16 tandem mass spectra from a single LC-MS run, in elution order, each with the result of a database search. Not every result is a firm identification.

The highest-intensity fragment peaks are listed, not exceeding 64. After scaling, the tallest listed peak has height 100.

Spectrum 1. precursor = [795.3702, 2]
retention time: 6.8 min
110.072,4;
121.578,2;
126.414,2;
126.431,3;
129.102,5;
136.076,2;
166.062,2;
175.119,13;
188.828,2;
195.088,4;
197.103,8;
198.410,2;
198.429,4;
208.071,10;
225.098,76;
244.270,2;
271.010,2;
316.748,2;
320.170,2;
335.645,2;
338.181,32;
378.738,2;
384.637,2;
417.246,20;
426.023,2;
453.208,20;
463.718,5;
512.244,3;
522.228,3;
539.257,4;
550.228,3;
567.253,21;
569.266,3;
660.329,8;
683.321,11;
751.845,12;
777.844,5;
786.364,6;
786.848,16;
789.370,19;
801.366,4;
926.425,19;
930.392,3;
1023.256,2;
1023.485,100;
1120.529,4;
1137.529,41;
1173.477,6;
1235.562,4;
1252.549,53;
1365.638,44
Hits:
* SHLDNPHEQDIER (0.99)
Precursor mass error: +1.8 ppm
Cleavages seen: 10 of 12
Stretches of unproven order: Q9-D10, I11-E12
Peak annotations: 1023.485 y8 | 225.098 b2 | 1252.549 y10 | 1365.638 y11 | 1137.529 y9 | 338.181 b3 | 567.253 b5 | 417.246 y3 | 453.208 b4 | 789.370 y6 | 926.425 y7 | 786.848 precursor-NH3²⁺ | 175.119 y1 | 751.845 y12²⁺ | 683.321 y11²⁺ | 197.103 a2 | 660.329 y5 | 1173.477 b10 | 786.364 precursor-H2O²⁺ | 463.718 y7²⁺ | 539.257 a5 | 110.072 immonium H | 801.366 b7 | 930.392 b8 | 550.228 b5-NH3 | 512.244 y8²⁺ | 569.266 y9²⁺ | 320.170 b3-H2O

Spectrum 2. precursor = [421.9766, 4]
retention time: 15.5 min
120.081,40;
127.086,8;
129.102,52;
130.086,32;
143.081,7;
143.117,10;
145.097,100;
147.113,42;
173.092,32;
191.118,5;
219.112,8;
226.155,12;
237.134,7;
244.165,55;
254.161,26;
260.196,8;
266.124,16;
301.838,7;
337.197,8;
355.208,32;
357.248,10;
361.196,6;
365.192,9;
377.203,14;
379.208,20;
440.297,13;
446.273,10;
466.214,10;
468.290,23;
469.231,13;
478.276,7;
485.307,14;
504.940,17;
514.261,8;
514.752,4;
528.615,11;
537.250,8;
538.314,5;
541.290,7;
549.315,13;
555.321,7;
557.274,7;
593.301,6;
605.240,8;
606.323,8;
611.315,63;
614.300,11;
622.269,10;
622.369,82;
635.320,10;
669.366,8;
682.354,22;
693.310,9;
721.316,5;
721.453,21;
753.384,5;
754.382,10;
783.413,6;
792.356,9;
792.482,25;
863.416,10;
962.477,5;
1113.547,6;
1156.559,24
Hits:
* RPTISNNFAAPHTEK isolated at M+2 (0.90)
Cleavages seen: 12 of 14
Stretches of unproven order: R1-P2, T13-E14
Peak annotations: 611.315 y5 | 129.102 y1-H2O | 147.113 y1 | 120.081 immonium F | 130.086 y1-NH3 | 355.208 b3 | 254.161 b2 | 468.290 b4 | 682.354 y6 | 377.203 y3 | 440.297 a4 | 754.382 y7+i | 669.366 b6 | 337.197 b3-H2O | 514.261 y4 | 237.134 b2-NH3 | 555.321 b5 | 783.413 b7 | 593.301 y5-H2O | 753.384 y7

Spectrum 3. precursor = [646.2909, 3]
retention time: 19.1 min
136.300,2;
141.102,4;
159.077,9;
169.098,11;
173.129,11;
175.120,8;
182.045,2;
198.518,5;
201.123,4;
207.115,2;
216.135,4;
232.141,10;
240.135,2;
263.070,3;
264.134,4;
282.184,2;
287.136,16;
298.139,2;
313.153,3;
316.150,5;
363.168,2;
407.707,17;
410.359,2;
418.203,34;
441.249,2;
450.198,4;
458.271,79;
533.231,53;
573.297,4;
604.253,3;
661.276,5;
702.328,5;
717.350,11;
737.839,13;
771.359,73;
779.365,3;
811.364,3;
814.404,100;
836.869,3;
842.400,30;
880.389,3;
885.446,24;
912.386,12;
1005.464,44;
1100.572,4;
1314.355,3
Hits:
* LSDM[Oxidation]GSDDSKAPAIN[Deamidated]GEGR (0.99)
Precursor mass error: +1.5 ppm
Cleavages seen: 12 of 18
Stretches of unproven order: G5-D8, S9-K10, A13-I14, G16-E17
Peak annotations: 814.404 y8 | 533.231 y5 | 418.203 y4 | 885.446 y9 | 407.707 y8²⁺ | 737.839 y15²⁺ | 912.386 y18²⁺ | 173.129 a2 | 717.350 y7 | 169.098 internal AP | 232.141 y2 | 175.120 y1 | 316.150 b3 | 216.135 internal SK | 141.102 internal AP-CO | 1100.572 y11 | 201.123 b2 | 263.070 internal DM[Oxidation] | 779.365 y16-CH4SO²⁺ | 811.364 y16²⁺ | 880.389 y18-CH4SO²⁺ | 240.135 internal APA | 282.184 internal PAI | 298.139 b3-H2O

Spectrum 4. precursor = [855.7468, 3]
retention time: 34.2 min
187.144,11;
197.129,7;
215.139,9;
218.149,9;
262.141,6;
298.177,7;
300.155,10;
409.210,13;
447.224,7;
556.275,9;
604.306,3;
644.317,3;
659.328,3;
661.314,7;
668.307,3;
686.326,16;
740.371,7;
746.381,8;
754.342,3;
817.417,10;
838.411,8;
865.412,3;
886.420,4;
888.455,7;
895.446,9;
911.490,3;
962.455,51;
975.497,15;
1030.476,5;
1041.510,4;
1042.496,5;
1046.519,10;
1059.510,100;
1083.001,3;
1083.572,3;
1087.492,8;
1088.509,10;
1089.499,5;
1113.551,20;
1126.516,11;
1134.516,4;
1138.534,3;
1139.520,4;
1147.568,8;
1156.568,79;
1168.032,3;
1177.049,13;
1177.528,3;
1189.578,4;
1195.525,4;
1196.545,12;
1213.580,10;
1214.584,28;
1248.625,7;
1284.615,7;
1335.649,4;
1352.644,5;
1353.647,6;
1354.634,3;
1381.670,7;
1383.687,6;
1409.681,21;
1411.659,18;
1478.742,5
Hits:
* LTTSGTSTHGSGPPAGPPPGFNAEEAK (0.99)
Precursor mass error: +1.7 ppm
Cleavages seen: 13 of 26
Stretches of unproven order: L1-T2, T3-H9, G10-S11, G20-F21, N22-E25, A26-K27
Peak annotations: 1059.510 y10 | 1156.568 y11 | 962.455 y9 | 1409.681 b16 | 1196.545 y12-NH3 | 187.144 a2 | 1213.580 y12 | 215.139 b2 | 218.149 y2 | 1087.492 b12 | 298.177 b3-H2O | 1284.615 y13 | 1381.670 y14 | 197.129 b2-H2O | 661.314 y6 | 1353.647 b15+i | 1030.476 b11 | 1042.496 y10-NH3 | 1478.742 y15 | 1352.644 b15 | 886.420 b9 | 1139.520 y11-NH3 | 1041.510 y10-H2O | 1138.534 y11-H2O | 865.412 y8

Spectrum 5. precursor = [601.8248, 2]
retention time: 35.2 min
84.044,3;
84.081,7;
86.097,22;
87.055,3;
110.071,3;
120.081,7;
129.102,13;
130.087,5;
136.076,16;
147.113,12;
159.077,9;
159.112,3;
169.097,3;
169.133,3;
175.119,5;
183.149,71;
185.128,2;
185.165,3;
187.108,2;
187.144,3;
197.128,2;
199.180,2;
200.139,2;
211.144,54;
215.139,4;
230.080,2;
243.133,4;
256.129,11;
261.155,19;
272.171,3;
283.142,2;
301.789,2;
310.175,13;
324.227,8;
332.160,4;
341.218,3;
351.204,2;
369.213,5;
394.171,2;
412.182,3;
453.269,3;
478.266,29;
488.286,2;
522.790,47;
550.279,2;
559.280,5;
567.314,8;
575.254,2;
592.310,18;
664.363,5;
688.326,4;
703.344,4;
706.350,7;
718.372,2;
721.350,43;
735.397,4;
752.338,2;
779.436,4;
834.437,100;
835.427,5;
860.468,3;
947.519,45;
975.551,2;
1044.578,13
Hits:
* SAPLIENPAYK (0.99)
Precursor mass error: +0.6 ppm
Cleavages seen: 8 of 10
Stretches of unproven order: S1-A2, P8-A9
Peak annotations: 834.437 y7 | 183.149 internal PL-CO | 211.144 internal PL | 522.790 y9²⁺ | 947.519 y8 | 721.350 y6 | 478.266 y4 | 86.097 immonium L/I | 592.310 y5 | 136.076 immonium Y | 310.175 y2 | 1044.578 y9 | 129.102 y1-H2O | 147.113 y1 | 256.129 b3 | 159.077 b2 | 324.227 internal PLI | 567.314 internal PLIEN | 84.081 immonium K-NH3 | 130.087 y1-NH3 | 369.213 b4 | 664.363 internal PLIENP | 215.139 internal IE-CO | 703.344 y6-H2O | 243.133 internal IE | 332.160 internal PAY | 453.269 internal PLIE | 341.218 a4 | 412.182 internal ENPA | 87.055 immonium N | 84.044 immonium E-H2O | 169.097 internal AP | 351.204 b4-H2O | 283.142 internal NPA

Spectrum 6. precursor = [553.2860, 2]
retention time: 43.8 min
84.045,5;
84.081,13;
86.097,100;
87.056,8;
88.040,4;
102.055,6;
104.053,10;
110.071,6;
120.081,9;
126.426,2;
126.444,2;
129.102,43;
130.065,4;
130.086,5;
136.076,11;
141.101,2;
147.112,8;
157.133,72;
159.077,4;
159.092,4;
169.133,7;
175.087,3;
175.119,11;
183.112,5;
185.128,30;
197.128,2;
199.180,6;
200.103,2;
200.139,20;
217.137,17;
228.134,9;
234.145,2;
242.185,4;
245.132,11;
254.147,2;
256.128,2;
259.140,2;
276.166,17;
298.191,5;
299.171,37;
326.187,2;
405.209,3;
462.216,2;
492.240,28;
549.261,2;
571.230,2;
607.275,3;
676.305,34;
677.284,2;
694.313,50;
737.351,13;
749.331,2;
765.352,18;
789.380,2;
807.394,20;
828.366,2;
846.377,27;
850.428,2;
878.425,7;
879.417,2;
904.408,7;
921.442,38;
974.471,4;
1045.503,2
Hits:
* AINLW[Oxidation]SETR (0.90)
Precursor mass error: +1.0 ppm
Cleavages seen: 7 of 8
Stretches of unproven order: A1-I2
Peak annotations: 86.097 immonium L/I | 157.133 a2 | 694.313 y5 | 921.442 y7 | 299.171 b3 | 676.305 y5-H2O | 185.128 b2 | 492.240 y4 | 200.139 internal IN-CO | 807.394 y6 | 276.166 y2 | 175.119 y1 | 228.134 internal IN | 87.056 immonium N | 904.408 y7-NH3 | 102.055 immonium E | 84.045 immonium E-H2O | 159.092 immonium W | 405.209 y3 | 259.140 y2-NH3 | 677.284 y5-NH3

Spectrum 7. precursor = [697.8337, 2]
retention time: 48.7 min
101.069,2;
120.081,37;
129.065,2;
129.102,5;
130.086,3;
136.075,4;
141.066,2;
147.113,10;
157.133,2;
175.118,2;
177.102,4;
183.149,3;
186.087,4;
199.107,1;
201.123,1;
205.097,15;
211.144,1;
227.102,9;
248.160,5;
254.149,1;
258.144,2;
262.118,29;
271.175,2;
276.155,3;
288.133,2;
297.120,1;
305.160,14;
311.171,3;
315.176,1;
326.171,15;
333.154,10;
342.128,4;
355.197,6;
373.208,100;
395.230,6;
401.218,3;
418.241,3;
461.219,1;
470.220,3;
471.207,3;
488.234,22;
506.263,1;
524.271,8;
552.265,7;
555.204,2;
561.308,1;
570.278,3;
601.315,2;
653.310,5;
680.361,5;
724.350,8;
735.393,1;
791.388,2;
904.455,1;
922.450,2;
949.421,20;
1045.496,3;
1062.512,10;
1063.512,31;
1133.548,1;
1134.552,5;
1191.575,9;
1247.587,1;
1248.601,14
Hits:
* FGGALD[Dehydrated]GAAEEFTK (0.85)
* something unlisted (0.15)
Precursor mass error: +1.0 ppm
Cleavages seen: 11 of 13
Stretches of unproven order: D6-A8
Peak annotations: 120.081 immonium F | 262.118 b3 | 949.421 y9 | 205.097 b2 | 305.160 a4 | 1062.512 y10 | 147.113 y1 | 333.154 b4 | 724.350 y6 | 524.271 y4 | 395.230 y3 | 653.310 y5 | 248.160 y2 | 129.102 y1-H2O | 177.102 a2 | 186.087 internal GGA | 130.086 y1-NH3 | 1133.548 y11 | 506.263 y4-H2O | 1247.587 y13 | 297.120 internal D[Dehydrated]GAA

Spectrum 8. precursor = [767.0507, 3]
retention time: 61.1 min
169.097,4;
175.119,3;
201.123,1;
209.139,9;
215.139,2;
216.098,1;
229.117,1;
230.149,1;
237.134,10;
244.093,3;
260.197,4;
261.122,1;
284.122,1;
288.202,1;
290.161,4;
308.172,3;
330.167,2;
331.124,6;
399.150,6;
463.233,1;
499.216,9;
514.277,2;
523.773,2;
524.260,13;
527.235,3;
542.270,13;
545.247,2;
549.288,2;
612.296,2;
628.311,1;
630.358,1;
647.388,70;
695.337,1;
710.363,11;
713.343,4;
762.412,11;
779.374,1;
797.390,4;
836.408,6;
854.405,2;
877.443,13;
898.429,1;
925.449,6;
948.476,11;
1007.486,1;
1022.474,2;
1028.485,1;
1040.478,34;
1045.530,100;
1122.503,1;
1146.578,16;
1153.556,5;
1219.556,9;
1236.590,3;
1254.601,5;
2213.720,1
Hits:
* HVASFPASGADLTPADDPYVLR (0.99)
Precursor mass error: +1.0 ppm
Cleavages seen: 16 of 21
Stretches of unproven order: H1-V2, S4-F5, P6-A7, P18-V20
Peak annotations: 1045.530 y9 | 647.388 y5 | 1040.478 b11 | 1146.578 y10 | 542.270 b5 | 877.443 y7 | 524.260 b5-H2O | 710.363 b7 | 948.476 y8 | 762.412 y6 | 237.134 b2 | 499.216 internal PASGAD | 209.139 a2 | 836.408 b9-H2O | 331.124 internal SGAD | 399.150 internal PADD | 925.449 b10 | 1254.601 b13 | 1153.556 b12 | 169.097 internal PA | 797.390 b8 | 290.161 b3-H2O | 175.119 y1 | 308.172 b3 | 1236.590 b13-H2O | 244.093 internal GAD | 1022.474 b11-H2O | 514.277 a5 | 215.139 internal LT | 330.167 internal DLT | 854.405 b9 | 779.374 b8-H2O | 216.098 internal ASG | 201.123 internal DL-CO | 284.122 internal PAD | 261.122 internal PY | 630.358 y5-NH3 | 463.233 b10²⁺ | 288.202 y2 | 229.117 internal DL

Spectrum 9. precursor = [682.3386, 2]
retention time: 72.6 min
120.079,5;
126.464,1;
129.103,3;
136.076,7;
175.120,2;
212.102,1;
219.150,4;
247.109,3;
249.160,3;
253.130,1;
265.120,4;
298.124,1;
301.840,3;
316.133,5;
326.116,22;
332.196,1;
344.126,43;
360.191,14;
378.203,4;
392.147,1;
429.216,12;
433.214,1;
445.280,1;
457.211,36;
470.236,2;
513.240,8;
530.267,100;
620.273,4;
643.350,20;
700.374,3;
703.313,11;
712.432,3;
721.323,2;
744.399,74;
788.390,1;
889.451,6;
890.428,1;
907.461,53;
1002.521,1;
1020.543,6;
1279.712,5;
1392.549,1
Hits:
* C[Pyro-carbamidomethyl]TVLYTIPNSGR (0.70)
* something unlisted (0.30)
Peak annotations: 530.267 y5 | 744.399 y7 | 907.461 y8 | 344.126 b3 | 457.211 b4 | 326.116 b3-H2O | 643.350 y6 | 360.191 internal LYT-H2O | 429.216 a4 | 703.313 b6-H2O | 513.240 y5-NH3 | 136.076 immonium Y | 889.451 y8-H2O | 1020.543 y9 | 316.133 a3 | 620.273 b5 | 378.203 internal LYT | 265.120 internal YT | 247.109 internal YT-H2O | 175.120 y1 | 721.323 b6 | 212.102 internal PN | 433.214 y4 | 890.428 y8-NH3

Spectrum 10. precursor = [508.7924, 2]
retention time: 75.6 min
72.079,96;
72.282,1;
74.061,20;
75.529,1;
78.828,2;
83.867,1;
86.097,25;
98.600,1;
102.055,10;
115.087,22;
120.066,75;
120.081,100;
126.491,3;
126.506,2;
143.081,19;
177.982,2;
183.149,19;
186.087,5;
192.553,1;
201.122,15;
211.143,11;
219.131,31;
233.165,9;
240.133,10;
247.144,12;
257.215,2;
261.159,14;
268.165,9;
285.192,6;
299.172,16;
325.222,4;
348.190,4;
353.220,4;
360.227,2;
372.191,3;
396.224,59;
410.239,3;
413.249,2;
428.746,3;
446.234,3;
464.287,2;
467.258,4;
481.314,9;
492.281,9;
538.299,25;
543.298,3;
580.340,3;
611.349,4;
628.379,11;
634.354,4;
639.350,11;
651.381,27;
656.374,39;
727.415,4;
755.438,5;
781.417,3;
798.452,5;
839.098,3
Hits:
* AAPLGQIFVT (0.99)
Precursor mass error: +0.0 ppm
Cleavages seen: 8 of 9
Stretches of unproven order: none
Peak annotations: 120.081 immonium F | 72.079 immonium V | 120.066 y1 | 396.224 internal PLGQ | 656.374 internal PLGQIF | 219.131 y2 | 651.381 b7 | 86.097 immonium L/I | 538.299 b6 | 115.087 a2 | 74.061 immonium T | 183.149 internal PL-CO | 143.081 b2 | 299.172 internal LGQ | 201.122 y2-H2O | 261.159 internal IF | 247.144 internal FV | 211.143 internal PL | 102.055 y1-H2O | 240.133 b3 | 233.165 internal IF-CO | 268.165 internal PLG | 186.087 internal GQ | 798.452 b8 | 348.190 y3-H2O | 353.220 b4 | 325.222 a4 | 634.354 b7-NH3 | 410.239 b5 | 781.417 b8-NH3 | 360.227 internal IFV

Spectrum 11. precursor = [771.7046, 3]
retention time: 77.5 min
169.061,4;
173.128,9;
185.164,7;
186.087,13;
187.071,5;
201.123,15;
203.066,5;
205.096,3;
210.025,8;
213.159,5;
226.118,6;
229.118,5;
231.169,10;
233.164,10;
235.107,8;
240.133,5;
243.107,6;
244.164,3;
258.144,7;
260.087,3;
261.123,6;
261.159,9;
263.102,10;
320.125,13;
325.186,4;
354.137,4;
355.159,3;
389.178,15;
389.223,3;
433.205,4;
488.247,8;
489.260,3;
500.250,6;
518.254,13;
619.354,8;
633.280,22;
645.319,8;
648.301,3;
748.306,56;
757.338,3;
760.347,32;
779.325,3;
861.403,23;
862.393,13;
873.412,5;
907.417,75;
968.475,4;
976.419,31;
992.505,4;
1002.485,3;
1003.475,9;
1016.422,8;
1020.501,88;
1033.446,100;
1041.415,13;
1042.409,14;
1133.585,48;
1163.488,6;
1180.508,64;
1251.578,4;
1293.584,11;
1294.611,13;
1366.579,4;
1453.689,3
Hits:
* KNN[Deamidated]TSVDFILFGDIDDENQK (0.70)
* KN[Deamidated]NTSVDFILFGDIDDENQK (0.25)
Peak annotations under the best match: 1033.446 y9 | 1020.501 b9 | 907.417 b8 | 1180.508 y10 | 748.306 y6 | 1133.585 b10 | 760.347 b7 | 976.419 y8 | 861.403 y7 | 633.280 y5 | 201.123 internal DI-CO | 320.125 internal FGD | 518.254 y4 | 1293.584 y11 | 233.164 internal FI-CO | 263.102 internal DF | 1003.475 b9-NH3 | 261.159 internal FI | 235.107 internal DF-CO | 1016.422 y9-NH3 | 645.319 b6 | 258.144 y2-NH3 | 1163.488 y10-NH3 | 243.107 internal NQ | 226.118 b2-NH3 | 500.250 y4-H2O | 229.118 internal DI | 992.505 a9 | 433.205 internal LFGD | 1002.485 b9-H2O | 205.096 internal FG

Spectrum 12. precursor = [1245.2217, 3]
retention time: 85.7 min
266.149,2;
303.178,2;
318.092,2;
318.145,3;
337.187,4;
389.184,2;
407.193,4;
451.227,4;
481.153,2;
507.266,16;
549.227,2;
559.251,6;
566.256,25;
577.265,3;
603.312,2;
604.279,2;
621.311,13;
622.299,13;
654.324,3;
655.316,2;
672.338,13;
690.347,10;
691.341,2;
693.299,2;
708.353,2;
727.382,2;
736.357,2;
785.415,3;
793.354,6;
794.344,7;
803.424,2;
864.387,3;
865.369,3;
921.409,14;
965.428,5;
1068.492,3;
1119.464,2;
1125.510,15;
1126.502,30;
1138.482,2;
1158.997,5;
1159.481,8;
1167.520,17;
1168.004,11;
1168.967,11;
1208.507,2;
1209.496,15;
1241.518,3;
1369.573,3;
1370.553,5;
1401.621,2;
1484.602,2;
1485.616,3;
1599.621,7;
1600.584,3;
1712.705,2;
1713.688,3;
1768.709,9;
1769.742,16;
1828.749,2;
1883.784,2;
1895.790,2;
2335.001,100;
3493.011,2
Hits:
* STFASTIISDDYVPPAANNGLN[Deamidated]DEDGFGAGDNGFQR (0.85)
* something unlisted (0.15)
Precursor mass error: -0.5 ppm
Cleavages seen: 17 of 35
Stretches of unproven order: S1-A4, S5-I7, I8-V13, P14-N18, E24-D25, G30-D31, G33-F34, Q35-R36
Peak annotations: 1167.520 y23²⁺ | 1769.742 y17 | 507.266 y4 | 1125.510 y11 | 921.409 y9 | 621.311 y5 | 690.347 b7-H2O | 1599.621 y15 | 793.354 y7 | 1158.997 y23-NH3²⁺ | 337.187 internal PPAA | 407.193 b4 | 451.227 internal PPAAN | 1485.616 y14+i | 318.145 b3-H2O | 577.265 b6-H2O | 1369.573 y13 | 1068.492 y10 | 864.387 y8 | 1883.784 y18 | 318.092 internal SDD | 1208.507 y24-NH3²⁺ | 481.153 internal SDDY | 708.353 b7 | 1484.602 y14 | 1712.705 y16 | 803.424 b8-H2O | 266.149 internal PPA | 389.184 b4-H2O | 604.279 y5-NH3 | 303.178 y2

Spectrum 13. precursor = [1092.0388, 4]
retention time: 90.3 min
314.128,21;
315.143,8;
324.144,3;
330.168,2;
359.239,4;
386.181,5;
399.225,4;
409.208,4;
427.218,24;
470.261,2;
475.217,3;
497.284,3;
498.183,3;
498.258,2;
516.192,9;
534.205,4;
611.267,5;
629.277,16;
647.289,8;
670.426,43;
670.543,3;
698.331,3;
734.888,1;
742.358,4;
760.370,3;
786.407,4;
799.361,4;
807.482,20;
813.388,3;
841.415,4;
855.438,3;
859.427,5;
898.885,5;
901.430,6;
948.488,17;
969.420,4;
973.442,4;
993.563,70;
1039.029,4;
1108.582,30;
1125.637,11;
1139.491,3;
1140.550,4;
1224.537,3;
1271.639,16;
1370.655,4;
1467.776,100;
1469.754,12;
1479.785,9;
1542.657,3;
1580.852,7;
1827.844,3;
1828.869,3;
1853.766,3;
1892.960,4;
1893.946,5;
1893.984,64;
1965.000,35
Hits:
* SDTETILVATSDHETGGLSTAWQAPSELPVYN[Deamidated]WHPTILAR (0.90)
Precursor mass error: +0.5 ppm
Cleavages seen: 17 of 39
Stretches of unproven order: S1-T5, A9-H13, E14-L18, S19-Q23, P25-S26, P29-V30, P35-I37, L38-R40
Peak annotations: 1467.776 y12 | 993.563 y8 | 1893.984 y16 | 670.426 y6 | 1965.000 y17 | 1108.582 y9 | 427.218 internal PSEL | 807.482 y7 | 1271.639 y10 | 629.277 b6-H2O | 516.192 b5-H2O | 647.289 b6 | 315.143 internal WQ | 1580.852 y13 | 859.427 b8 | 386.181 internal AWQ | 359.239 y3 | 534.205 b5 | 841.415 b8-H2O | 742.358 b7-H2O | 1370.655 b13 | 855.438 y14²⁺ | 1827.844 b18 | 760.370 b7 | 475.217 internal PVYN[Deamidated] | 324.144 internal WH | 497.284 y8²⁺

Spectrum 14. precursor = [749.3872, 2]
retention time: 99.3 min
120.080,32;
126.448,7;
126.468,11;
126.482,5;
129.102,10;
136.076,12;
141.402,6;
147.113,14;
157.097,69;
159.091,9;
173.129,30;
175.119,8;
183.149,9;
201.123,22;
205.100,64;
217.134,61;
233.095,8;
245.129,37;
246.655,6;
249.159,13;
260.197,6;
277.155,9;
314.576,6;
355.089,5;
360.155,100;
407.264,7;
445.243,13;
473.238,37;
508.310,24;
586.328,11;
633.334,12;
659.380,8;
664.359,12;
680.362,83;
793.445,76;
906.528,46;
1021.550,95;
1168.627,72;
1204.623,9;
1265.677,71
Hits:
* TMPFDILGDTFLK (0.99)
Precursor mass error: +0.9 ppm
Cleavages seen: 10 of 12
Stretches of unproven order: T1-M2, G8-D9
Peak annotations: 360.155 internal PFD | 1021.550 y9 | 680.362 y6 | 793.445 y7 | 1168.627 y10 | 1265.677 y11 | 205.100 a2 | 217.134 internal PF-CO | 906.528 y8 | 473.238 internal PFDI | 245.129 internal PF | 120.080 immonium F | 508.310 y4 | 147.113 y1 | 633.334 y11²⁺ | 129.102 y1-H2O | 233.095 b2 | 407.264 y3 | 260.197 y2

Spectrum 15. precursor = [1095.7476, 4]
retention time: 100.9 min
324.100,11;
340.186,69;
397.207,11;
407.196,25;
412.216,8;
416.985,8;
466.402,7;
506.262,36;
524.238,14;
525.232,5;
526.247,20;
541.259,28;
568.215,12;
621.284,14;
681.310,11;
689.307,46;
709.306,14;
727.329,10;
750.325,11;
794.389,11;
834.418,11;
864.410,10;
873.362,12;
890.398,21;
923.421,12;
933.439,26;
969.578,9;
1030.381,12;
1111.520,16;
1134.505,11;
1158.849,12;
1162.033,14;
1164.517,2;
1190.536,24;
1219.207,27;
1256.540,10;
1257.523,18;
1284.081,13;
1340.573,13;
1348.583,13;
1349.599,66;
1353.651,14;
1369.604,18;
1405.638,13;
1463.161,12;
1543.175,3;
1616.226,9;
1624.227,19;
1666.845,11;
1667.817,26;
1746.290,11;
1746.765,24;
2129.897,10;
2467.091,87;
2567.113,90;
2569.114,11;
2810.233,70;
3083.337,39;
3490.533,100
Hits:
* NSPLEGEYPFYC[Carbamidomethyl]LIETSGSNSDHDGEKLQ[Deamidated]TFLEDVMEK (0.80)
* NSPLEGEYPFYC[Carbamidomethyl]LIETSGSNSDHDGEKLQTFLEDVMEK isolated at M+1 (0.10)
* something unlisted (0.10)
Peak annotations under the best match: 3490.533 y30 | 2467.091 y22 | 2810.233 y25 | 340.186 internal PLE | 689.307 internal PLEGEY | 3083.337 y27 | 506.262 y4 | 541.259 b5 | 1667.817 y14 | 407.196 y3 | 1190.536 y21²⁺ | 890.398 b8 | 526.247 internal PLEGE | 1111.520 y9 | 621.284 y5 | 1353.651 y11 | 1162.033 y20²⁺ | 709.306 b7-H2O | 524.238 b5-NH3 | 1405.638 y25²⁺ | 1348.583 b24-NH3²⁺ | 1340.573 y24-NH3²⁺ | 873.362 b8-NH3 | 397.207 internal PLEG | 1134.505 b10 | 834.418 y14²⁺ | 324.100 internal YC[Carbamidomethyl] | 794.389 internal PFYC[Carbamidomethyl]LI | 750.325 y6 | 727.329 b7 | 412.216 b4

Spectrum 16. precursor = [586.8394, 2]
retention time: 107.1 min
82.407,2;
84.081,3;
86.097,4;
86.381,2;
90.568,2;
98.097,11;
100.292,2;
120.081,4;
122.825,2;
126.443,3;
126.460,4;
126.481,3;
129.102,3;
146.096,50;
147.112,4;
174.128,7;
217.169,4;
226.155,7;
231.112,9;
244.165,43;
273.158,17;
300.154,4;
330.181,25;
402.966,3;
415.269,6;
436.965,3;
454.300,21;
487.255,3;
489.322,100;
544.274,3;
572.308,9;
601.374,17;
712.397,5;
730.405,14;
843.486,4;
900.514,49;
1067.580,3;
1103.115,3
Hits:
* [Delta:H(2)C(2)]-VFGIEFPLPK (0.85)
* something unlisted (0.15)
Precursor mass error: +0.1 ppm
Cleavages seen: 7 of 9
Stretches of unproven order: V1-F2, P7-L8
Peak annotations: 900.514 y8 | 244.165 y2 | 330.181 b3 | 454.300 y4 | 273.158 b2 | 601.374 y5 | 730.405 y6 | 98.097 a1 | 572.308 b5 | 226.155 y2-H2O | 712.397 y6-H2O | 86.097 immonium L/I | 147.112 y1 | 300.154 internal GIE | 843.486 y7 | 120.081 immonium F | 129.102 y1-H2O | 84.081 immonium K-NH3 | 487.255 internal IEFP

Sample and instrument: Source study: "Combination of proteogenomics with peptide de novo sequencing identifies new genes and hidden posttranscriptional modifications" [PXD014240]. The sample analysed here came from Sordaria macrospora. Mycelium ground in liquid nitrogen, buffer extraction, ethanol precipitation, trypsin or GluC digestion; fractionated peptides on Ultimate 3000 nanoLC with Q Exactive HF, or unfractionated on Orbitrap Fusion Lumos for label-free quantification and PRM; PEAKS searches. Recorded for this sample: strain: R19027 (wild type); genotype: wild type; genome: PRJNA391581; material: mycelium; time: 7 days; medium: BMM liquid medium; method: trypsin digestion, pH 8. Cleavage enzyme: trypsin.